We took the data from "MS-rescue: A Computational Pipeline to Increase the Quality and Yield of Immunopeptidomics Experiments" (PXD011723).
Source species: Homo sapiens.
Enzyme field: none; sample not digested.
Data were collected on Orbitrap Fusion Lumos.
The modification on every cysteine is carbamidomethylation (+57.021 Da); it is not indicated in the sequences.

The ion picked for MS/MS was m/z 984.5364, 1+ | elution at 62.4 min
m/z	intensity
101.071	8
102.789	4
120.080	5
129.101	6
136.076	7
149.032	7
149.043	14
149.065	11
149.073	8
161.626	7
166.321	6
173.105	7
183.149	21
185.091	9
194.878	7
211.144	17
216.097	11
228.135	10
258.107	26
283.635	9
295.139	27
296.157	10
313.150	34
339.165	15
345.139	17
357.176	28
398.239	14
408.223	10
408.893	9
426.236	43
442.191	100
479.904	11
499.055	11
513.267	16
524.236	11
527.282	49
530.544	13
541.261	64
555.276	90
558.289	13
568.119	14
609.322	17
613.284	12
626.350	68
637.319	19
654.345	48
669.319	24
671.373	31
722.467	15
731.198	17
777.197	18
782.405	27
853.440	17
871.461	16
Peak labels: 442.191 (PSQE internal); 555.276 (b5); 626.350 (a6); 541.261 (PSQEV internal); 527.282 (a5); 654.345 (b6); 426.236 (b4); 313.150 (PSQ internal); 357.176 (QEV internal); 295.139 (PSQ-H2O internal); 782.405 (b7); 669.319 (PSQEVQ internal); 183.149 (a2); 637.319 (b6-NH3); 211.144 (b2); 853.440 (b8); 345.139 (SQE internal); 339.165 (QEV-H2O internal); 398.239 (a4); 408.223 (b4-H2O); 101.071 (imm(Q))
Match: LPSQEVQAL - 95%
PTMs: none
Chemical formula: C43H73N11O15
Intensity explained: 65%
Bonds covered: 6 of 8
Observed mass: 983.529 Da
Residues the ladder does not order: L1-P2, S3-Q4